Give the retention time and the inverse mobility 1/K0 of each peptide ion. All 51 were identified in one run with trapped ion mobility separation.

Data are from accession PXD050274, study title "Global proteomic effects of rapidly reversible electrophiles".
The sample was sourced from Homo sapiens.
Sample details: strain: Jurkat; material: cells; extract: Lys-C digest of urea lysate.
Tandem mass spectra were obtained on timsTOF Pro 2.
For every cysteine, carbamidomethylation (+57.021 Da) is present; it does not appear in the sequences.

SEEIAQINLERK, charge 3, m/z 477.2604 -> 1/K0 0.764, RT 26.1 min
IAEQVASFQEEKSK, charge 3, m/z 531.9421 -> 1/K0 0.832, RT 22.7 min
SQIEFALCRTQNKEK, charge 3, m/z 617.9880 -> 1/K0 0.846, RT 24.8 min
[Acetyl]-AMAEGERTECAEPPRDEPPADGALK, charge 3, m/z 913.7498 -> 1/K0 0.988, RT 26.1 min
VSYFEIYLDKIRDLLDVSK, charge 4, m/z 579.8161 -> 1/K0 0.810, RT 53.6 min
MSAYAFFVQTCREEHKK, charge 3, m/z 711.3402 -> 1/K0 0.929, RT 30.0 min
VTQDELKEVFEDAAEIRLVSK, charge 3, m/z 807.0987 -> 1/K0 1.027, RT 43.3 min
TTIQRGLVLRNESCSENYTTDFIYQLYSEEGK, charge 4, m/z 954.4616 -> 1/K0 1.092, RT 41.2 min
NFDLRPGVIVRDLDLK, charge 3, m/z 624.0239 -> 1/K0 0.878, RT 39.3 min
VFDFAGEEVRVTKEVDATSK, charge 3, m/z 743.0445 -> 1/K0 0.948, RT 33.6 min
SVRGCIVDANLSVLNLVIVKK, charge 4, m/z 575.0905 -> 1/K0 0.850, RT 41.8 min
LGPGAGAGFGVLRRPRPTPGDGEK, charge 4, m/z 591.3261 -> 1/K0 0.874, RT 25.6 min
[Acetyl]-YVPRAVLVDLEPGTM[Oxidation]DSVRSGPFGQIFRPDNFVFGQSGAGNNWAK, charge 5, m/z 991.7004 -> 1/K0 1.133, RT 52.4 min
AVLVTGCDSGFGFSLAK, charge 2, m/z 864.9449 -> 1/K0 1.107, RT 39.9 min
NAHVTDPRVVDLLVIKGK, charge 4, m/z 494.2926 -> 1/K0 0.780, RT 31.6 min
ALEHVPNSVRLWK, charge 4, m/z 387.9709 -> 1/K0 0.725, RT 28.7 min
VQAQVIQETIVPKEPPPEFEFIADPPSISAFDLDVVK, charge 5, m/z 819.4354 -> 1/K0 1.037, RT 50.7 min
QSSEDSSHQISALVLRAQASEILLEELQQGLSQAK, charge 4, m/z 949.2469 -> 1/K0 1.115, RT 50.9 min
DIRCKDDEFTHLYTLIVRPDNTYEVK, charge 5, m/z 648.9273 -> 1/K0 0.934, RT 38.8 min
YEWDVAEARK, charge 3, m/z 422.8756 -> 1/K0 0.710, RT 25.9 min
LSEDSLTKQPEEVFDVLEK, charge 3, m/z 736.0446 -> 1/K0 0.873, RT 39.8 min
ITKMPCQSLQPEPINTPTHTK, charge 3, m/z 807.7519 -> 1/K0 0.933, RT 25.1 min
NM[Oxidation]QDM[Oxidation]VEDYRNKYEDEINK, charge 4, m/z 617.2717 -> 1/K0 0.856, RT 25.5 min
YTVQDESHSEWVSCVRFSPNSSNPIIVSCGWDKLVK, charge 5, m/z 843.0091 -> 1/K0 1.054, RT 40.3 min
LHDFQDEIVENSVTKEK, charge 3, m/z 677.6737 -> 1/K0 0.931, RT 27.9 min
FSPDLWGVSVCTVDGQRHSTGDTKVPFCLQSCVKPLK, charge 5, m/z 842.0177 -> 1/K0 1.049, RT 37.8 min
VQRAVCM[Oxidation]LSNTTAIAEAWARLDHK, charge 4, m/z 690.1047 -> 1/K0 0.901, RT 36.5 min
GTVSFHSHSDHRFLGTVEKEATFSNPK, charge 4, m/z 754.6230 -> 1/K0 0.956, RT 26.1 min
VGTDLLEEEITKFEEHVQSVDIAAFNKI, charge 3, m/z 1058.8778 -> 1/K0 1.093, RT 53.0 min
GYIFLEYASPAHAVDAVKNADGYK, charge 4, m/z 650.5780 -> 1/K0 0.905, RT 38.9 min
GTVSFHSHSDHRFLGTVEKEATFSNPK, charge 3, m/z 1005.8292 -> 1/K0 1.152, RT 26.1 min
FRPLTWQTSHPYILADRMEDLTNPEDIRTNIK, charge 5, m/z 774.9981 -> 1/K0 1.001, RT 38.2 min
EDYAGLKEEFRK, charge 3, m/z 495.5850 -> 1/K0 0.774, RT 24.0 min
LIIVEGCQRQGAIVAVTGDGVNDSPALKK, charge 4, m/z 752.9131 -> 1/K0 1.012, RT 32.5 min
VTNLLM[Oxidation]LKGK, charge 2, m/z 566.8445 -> 1/K0 0.902, RT 26.8 min
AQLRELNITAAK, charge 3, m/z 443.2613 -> 1/K0 0.776, RT 25.6 min
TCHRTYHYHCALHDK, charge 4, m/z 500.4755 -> 1/K0 0.739, RT 12.3 min
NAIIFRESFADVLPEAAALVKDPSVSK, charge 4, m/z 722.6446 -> 1/K0 0.956, RT 45.4 min
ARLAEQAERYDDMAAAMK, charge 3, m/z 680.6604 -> 1/K0 0.871, RT 27.5 min
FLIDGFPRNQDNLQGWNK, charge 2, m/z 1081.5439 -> 1/K0 1.180, RT 37.7 min
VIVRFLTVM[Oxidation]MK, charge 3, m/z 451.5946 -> 1/K0 0.724, RT 35.3 min
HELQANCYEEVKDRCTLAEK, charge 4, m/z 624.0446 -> 1/K0 0.859, RT 22.3 min
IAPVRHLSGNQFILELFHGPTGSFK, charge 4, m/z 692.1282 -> 1/K0 0.926, RT 40.9 min
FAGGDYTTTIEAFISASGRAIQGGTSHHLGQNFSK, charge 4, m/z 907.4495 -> 1/K0 1.067, RT 45.5 min
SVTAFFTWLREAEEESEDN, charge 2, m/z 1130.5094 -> 1/K0 1.183, RT 51.5 min
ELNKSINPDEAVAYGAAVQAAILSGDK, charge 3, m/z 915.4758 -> 1/K0 1.130, RT 44.6 min
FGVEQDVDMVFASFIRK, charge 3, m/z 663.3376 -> 1/K0 0.892, RT 50.0 min
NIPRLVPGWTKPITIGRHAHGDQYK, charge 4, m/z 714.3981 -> 1/K0 0.967, RT 28.5 min
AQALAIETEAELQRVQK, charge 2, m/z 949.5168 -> 1/K0 1.189, RT 32.1 min
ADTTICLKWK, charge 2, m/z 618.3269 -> 1/K0 0.919, RT 29.5 min
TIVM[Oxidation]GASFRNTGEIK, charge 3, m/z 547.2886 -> 1/K0 0.846, RT 25.1 min